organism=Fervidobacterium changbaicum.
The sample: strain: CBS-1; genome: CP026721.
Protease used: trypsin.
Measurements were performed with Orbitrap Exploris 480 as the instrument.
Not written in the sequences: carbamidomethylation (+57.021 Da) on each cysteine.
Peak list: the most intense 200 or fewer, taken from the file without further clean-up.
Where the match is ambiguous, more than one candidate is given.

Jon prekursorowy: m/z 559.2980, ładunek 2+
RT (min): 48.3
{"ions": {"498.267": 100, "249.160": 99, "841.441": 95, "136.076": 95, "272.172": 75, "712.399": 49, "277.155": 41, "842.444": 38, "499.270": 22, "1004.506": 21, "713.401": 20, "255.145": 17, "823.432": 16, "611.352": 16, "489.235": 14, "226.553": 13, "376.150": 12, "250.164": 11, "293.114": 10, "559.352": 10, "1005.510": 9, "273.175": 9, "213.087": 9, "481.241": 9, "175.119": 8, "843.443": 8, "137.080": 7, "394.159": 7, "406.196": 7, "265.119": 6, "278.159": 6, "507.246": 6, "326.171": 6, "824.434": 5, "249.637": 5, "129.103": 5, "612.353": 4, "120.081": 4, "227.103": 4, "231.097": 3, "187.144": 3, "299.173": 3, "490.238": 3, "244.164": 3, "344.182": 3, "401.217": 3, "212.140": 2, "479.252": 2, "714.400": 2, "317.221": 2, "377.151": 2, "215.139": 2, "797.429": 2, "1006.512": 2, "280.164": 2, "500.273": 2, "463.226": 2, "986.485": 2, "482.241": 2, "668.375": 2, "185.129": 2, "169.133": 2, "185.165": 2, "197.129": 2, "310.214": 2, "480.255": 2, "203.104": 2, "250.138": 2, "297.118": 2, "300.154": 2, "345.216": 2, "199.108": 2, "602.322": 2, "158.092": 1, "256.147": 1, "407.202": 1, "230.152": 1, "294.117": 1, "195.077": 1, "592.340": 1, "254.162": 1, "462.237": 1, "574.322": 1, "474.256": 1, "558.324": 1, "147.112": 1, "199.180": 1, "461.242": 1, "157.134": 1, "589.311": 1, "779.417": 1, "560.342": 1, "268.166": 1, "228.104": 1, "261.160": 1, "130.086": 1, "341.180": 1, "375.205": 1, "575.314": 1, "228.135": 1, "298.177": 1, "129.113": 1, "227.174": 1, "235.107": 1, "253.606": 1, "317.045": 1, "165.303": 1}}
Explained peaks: 175.12 y1, 272.17 y2, 401.22 y3, 498.27 y4, 249.64 y4 2+, 611.35 y5, 712.40 y6, 841.44 y7, 1004.51 y8, 277.16 b2, 406.20 b3, 507.25 b4, 158.09 y1-NH3, 254.16 y2-H2O, 255.15 y2-NH3, 480.26 y4-H2O, 481.24 y4-NH3, 823.43 y7-H2O, 489.24 b4-H2O, 602.32 b5-H2O, 249.16 a2, 479.25 a4, 187.14 internal-TI-CO, 197.13 internal-TI-H2O, 199.11 internal-PE-CO, 203.10 internal-ET-CO, 213.09 internal-ET-H2O, 215.14 internal-TI, 227.10 internal-PE, 231.10 internal-ET, 265.12 internal-YE-CO, 293.11 internal-YE, 326.17 internal-ETI-H2O, 344.18 internal-ETI, 376.15 internal-YET-H2O, 394.16 internal-YET, 129.11 imm. R, 136.08 imm. Y, 137.08 imm. Y isotope, 250.14 y4 2+ isotope, 250.16 a2 isotope, 256.15 y2-NH3 isotope, 273.18 y2 isotope, 278.16 b2 isotope, 294.12 internal-YE isotope, 377.15 internal-YET-H2O isotope, 407.20 b3 isotope, 482.24 y4-NH3 isotope, 490.24 b4-H2O isotope, 499.27 y4 isotope, 500.27 y4 2nd isotope, 612.35 y5 isotope, 713.40 y6 isotope, 714.40 y6 2nd isotope, 824.43 y7-H2O isotope, 842.44 y7 isotope, 843.44 y7 2nd isotope, 1005.51 y8 isotope, 1006.51 y8 2nd isotope
Candidate peptides:
1. LYETIPEPR (prob. 99%)
Mods: none; Elemental formula: C51H80N12O16; Monoisotopic mass: 1116.5815 Da; Precursor mass error: -0.1 ppm; Explained intensity: 91%; Bond coverage: 8 of 8; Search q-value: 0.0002; Protein: Polyribonucleotide nucleotidyltransferase (pnp, A0ABX5QTR9); Location: 542-550; Protein's organism: Fervidobacterium changbaicum; Precursor neutral mass: 1116.581 Da